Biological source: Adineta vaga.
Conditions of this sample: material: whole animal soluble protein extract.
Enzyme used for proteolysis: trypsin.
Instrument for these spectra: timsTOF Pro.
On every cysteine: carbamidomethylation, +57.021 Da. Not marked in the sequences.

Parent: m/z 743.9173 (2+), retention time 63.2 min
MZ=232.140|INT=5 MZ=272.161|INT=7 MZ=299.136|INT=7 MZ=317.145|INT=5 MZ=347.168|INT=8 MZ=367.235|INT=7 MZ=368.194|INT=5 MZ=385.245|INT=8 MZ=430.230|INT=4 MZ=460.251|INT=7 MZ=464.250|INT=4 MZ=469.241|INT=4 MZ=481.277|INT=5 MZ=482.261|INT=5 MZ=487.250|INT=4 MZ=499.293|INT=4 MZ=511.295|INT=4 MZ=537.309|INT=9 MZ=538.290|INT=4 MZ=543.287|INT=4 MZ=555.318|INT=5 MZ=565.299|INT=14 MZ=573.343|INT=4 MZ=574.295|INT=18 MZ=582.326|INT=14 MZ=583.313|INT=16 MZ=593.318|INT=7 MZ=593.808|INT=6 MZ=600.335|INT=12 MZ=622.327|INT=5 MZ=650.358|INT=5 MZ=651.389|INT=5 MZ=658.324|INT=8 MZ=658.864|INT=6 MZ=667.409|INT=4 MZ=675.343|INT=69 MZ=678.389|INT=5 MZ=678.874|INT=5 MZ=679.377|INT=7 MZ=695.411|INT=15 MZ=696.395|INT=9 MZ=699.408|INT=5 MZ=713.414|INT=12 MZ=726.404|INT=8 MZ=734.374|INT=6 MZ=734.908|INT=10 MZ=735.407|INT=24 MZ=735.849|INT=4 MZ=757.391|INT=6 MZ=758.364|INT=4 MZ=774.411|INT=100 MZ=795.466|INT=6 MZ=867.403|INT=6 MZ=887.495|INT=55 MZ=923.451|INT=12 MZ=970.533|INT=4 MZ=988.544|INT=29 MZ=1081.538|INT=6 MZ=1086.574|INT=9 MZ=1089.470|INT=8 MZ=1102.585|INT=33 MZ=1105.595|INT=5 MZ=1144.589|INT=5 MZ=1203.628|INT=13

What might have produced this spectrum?
LGLTNTIVTNLDGR
Est. probability: 0.99

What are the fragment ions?
* 232.140 = y2+
* 272.161 = int. GLT
* 299.136 = int. TNT-H2O
* 317.145 = int. TNT
* 347.168 = y3+
* 367.235 = b4-H2O+
* 385.245 = b4+
* 430.230 = int. LTNT
* 460.251 = y4+
* 481.277 = b5-H2O+
* 482.261 = b5-NH3+
* 499.293 = b5+
* 543.287 = y10-NH3++
* 574.295 = y5+
* 582.326 = b6-H2O+
* 583.313 = b6-NH3+
* 593.318 = y11-H2O++
* 593.808 = y11-NH3++
* 600.335 = b6+
* 658.864 = y12++
* 675.343 = y6+
* 695.411 = b7-H2O+
* 696.395 = b7-NH3+
* 713.414 = b7+
* 734.908 = p-H2O++
* 735.407 = p-NH3++
* 757.391 = y7-NH3+
* 774.411 = y7+
* 795.466 = b8-NH3+
* 887.495 = y8+
* 970.533 = y9-H2O+
* 988.544 = y9+
* 1102.585 = y10+
* 1203.628 = y11+

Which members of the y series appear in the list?
y2, y3, y4, y5, y6, y7, y8, y9, y10, y11 and y12.

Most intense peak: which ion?
The signal at m/z 774.411 corresponds to y7+, namely the last 7 residues (VTNLDGR), charge 1+.

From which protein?
SAM-dependent MTase RsmB/NOP-type domain-containing protein (EDS130_LOCUS11755, A0A814CE97, Adineta ricciae), residues 406 to 419 (other genes whose proteins hold it: 6).